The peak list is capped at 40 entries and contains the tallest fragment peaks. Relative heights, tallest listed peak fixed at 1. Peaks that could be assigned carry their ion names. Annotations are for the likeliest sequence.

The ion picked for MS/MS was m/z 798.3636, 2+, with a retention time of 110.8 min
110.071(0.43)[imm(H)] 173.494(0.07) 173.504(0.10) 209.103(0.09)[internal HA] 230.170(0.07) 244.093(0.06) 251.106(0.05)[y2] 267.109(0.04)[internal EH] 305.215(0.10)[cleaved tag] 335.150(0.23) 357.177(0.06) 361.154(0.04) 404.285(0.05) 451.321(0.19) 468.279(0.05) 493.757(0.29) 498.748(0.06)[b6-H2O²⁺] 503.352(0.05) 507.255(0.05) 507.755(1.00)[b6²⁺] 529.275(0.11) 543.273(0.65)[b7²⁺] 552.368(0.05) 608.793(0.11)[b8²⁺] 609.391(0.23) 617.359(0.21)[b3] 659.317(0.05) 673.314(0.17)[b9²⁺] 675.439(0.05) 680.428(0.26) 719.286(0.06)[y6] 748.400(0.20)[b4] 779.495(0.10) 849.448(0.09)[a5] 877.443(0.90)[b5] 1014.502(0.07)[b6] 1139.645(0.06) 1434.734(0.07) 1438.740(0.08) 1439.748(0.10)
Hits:
#1 (+304.21)-PSQMEHAMETM (99%)
Elemental formula: C59[13C]7H107N15[15N]2O22S3
Error: +0.8 ppm
Share of listed intensity explained: 63%
Cleavages seen: 7 of 10
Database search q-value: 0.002
Source protein: Protein S100-A10 (S100a10, P08207)
Taxon: Mus musculus
Observed mass: 1594.713 Da
Order not fixed by the main ion series: P1-Q3, T10-M11

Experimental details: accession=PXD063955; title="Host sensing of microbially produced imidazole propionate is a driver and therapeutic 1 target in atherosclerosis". The sample under study is from Mus musculus. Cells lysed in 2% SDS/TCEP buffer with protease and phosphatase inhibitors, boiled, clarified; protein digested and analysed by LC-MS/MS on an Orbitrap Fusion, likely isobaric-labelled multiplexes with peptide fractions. Protease for the digest: trypsin. Peptides were fragmented with HCD and the spectra were recorded on Orbitrap Fusion.